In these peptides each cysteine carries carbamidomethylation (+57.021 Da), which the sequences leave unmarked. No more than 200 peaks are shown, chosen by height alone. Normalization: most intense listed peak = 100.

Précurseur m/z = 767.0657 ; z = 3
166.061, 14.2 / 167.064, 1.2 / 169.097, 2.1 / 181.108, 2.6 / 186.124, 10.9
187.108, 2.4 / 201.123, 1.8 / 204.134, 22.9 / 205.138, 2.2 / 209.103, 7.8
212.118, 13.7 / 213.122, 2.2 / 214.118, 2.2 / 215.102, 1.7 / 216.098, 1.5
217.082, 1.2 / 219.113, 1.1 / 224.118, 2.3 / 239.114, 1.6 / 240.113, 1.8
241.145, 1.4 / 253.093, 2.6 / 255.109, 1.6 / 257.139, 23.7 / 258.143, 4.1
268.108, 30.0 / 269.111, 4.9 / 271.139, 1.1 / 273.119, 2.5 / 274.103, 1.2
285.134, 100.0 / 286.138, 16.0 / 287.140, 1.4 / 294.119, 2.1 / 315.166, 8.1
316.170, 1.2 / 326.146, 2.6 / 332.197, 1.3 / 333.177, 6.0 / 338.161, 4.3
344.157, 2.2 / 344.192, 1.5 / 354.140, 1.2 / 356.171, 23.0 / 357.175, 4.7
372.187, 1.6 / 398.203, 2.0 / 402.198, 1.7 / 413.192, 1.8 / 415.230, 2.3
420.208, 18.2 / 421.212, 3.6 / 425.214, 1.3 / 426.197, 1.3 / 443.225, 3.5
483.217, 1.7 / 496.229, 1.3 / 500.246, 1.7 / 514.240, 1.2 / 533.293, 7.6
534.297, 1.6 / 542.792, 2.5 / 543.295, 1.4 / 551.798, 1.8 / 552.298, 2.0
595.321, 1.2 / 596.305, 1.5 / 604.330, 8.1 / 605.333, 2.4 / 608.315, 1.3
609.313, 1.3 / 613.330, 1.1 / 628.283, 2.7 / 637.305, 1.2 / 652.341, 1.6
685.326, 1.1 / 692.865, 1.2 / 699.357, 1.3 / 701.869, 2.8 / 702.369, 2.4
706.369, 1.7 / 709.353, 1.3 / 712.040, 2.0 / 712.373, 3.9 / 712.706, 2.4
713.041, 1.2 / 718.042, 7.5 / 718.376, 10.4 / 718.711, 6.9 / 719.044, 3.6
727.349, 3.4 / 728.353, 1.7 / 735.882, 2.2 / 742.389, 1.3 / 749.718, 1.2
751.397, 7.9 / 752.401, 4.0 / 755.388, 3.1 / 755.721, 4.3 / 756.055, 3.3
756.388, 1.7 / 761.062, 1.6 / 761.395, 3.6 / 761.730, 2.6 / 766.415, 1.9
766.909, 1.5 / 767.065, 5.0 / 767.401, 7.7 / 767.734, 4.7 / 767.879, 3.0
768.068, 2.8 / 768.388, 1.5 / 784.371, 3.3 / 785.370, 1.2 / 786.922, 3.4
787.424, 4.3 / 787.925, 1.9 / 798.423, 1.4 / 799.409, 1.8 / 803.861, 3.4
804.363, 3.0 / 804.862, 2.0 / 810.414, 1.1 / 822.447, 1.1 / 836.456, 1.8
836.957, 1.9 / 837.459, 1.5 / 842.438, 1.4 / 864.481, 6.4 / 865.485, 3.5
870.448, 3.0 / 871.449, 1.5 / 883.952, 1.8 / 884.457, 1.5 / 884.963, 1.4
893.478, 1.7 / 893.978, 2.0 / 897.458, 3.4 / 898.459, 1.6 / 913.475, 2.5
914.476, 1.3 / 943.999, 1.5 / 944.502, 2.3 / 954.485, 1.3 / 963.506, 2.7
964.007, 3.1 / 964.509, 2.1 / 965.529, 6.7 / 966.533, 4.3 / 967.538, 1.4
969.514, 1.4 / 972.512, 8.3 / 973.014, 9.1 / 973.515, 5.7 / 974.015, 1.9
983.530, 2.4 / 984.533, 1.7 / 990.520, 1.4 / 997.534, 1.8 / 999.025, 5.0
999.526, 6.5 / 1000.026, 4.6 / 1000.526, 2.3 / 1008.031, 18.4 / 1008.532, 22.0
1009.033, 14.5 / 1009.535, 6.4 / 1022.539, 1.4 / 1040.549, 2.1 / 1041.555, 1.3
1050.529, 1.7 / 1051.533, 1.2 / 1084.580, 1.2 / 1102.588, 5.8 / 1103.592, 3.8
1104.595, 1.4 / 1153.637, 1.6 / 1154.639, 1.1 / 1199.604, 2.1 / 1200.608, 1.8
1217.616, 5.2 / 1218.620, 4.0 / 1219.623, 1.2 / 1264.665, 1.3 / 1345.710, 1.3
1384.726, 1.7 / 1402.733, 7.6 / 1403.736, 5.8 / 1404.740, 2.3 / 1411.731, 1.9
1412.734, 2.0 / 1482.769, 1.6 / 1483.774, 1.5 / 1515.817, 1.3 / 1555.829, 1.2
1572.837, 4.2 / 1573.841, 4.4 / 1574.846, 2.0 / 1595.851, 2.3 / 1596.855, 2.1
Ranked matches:
* FHAGTNVGIGKDHTLFALSEGK (99%)
Modified residues: none | Share of listed intensity explained: 76% | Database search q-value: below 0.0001 | Precursor neutral mass: 2298.175 Da
Labelled peaks: 181.108 [int. HA-CO]; 186.124 [y2-H2O]; 187.108 [y2-NH3]; 201.123 [int. LS]; 204.134 [y2]; 205.138 [y2 13C]; 209.103 [int. HA]; 214.118 [int. NV]; 216.098 [int. TN]; 217.082 [int. SE]; 219.113 [int. FA]; 239.114 [int. HT]; 253.093 [int. DH]; 255.109 [int. GTN-H2O]; 257.139 [a2]; 258.143 [a2 13C]; 271.139 [int. NVG]; 273.119 [int. GTN]; 274.103 [int. SEG]; 285.134 [b2]; 286.138 [b2 13C]; 287.140 [b2 13C2]; 315.166 [y3-H2O]; 316.170 [y3-H2O 13C]; 332.197 [int. LFA]; 333.177 [y3]; 338.161 [b3-H2O]; 344.157 [int. AGTN]; 354.140 [int. DHT]; 356.171 [b3]; 357.175 [b3 13C]; 372.187 [int. GTNV]; 402.198 [y4-H2O]; 413.192 [b4]; 420.208 [y4]; 421.212 [y4 13C]; 496.229 [b5-H2O]; 514.240 [b5]; 533.293 [y5]; 534.297 [y5 13C]; 542.792 [y10-H2O^2]; 543.295 [y10-H2O^2 13C]; 551.798 [y10^2]; 552.298 [y10^2 13C]; 604.330 [y6]; 605.333 [y6 13C]; 609.313 [y11^2]; 628.283 [b6]; 692.865 [y13-H2O^2]; 699.357 [a7]; 701.869 [y13^2]; 702.369 [y13^2 13C]; 718.042 [y21^3]; 718.376 [y21^3 13C]; 718.711 [y21^3 13C2]; 719.044 [y21^3 13C3]; 727.349 [b7]; 728.353 [b7 13C]; 751.397 [y7]; 752.401 [y7 13C]; 761.062 [precursor-H2O^3]; 761.395 [precursor-NH3^3]; 761.730 [precursor-NH3^3 13C]; 767.065 [precursor^3]; 767.401 [precursor^3 13C]; 767.734 [precursor^3 13C2]; 768.068 [precursor^3 13C3]; 784.371 [b8]; 785.370 [b8 13C]; 786.922 [y15^2]; 787.424 [y15^2 13C]; 787.925 [y15^2 13C2]; 836.456 [y16^2]; 836.957 [y16^2 13C]; 837.459 [y16^2 13C2]; 864.481 [y8]; 865.485 [y8 13C]; 883.952 [b17^2]; 884.457 [b17^2 13C]; 884.963 [b17^2 13C2]; 893.478 [y17^2]; 893.978 [y17^2 13C]; 897.458 [b9]; 898.459 [b9 13C]; 943.999 [y18^2]; 944.502 [y18^2 13C]; 954.485 [b10]; 963.506 [y19-H2O^2]; 964.007 [y19-H2O^2 13C]; 964.509 [y19-H2O^2 13C2]; 965.529 [y9]; 966.533 [y9 13C]; 967.538 [y9 13C2]; 972.512 [y19^2]; 973.014 [y19^2 13C]; 973.515 [y19^2 13C2]; 974.015 [y19^2 13C3]; 999.025 [y20-H2O^2]; 999.526 [y20-H2O^2 13C]; 1000.026 [y20-H2O^2 13C2]; 1000.526 [y20-H2O^2 13C3]; 1008.031 [y20^2]; 1008.532 [y20^2 13C]; 1009.033 [y20^2 13C2]; 1009.535 [y20^2 13C3]; 1084.580 [y10-H2O]; 1102.588 [y10]; 1103.592 [y10 13C]; 1104.595 [y10 13C2]; 1199.604 [y11-H2O]; 1200.608 [y11-H2O 13C]; 1217.616 [y11]; 1218.620 [y11 13C]; 1219.623 [y11 13C2]; 1345.710 [y12]; 1384.726 [y13-H2O]; 1402.733 [y13]; 1403.736 [y13 13C]; 1404.740 [y13 13C2]; 1515.817 [y14]; 1572.837 [y15]; 1573.841 [y15 13C]; 1574.846 [y15 13C2]

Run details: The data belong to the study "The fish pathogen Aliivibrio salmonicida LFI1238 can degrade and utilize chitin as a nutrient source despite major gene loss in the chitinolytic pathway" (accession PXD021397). The material is from Aliivibrio salmonicida LFI1238. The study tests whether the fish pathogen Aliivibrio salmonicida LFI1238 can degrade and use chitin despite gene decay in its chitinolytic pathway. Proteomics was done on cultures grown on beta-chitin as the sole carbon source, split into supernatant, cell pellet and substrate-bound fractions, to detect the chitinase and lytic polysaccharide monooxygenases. Digest: trypsin. These are HCD spectra acquired on Q Exactive.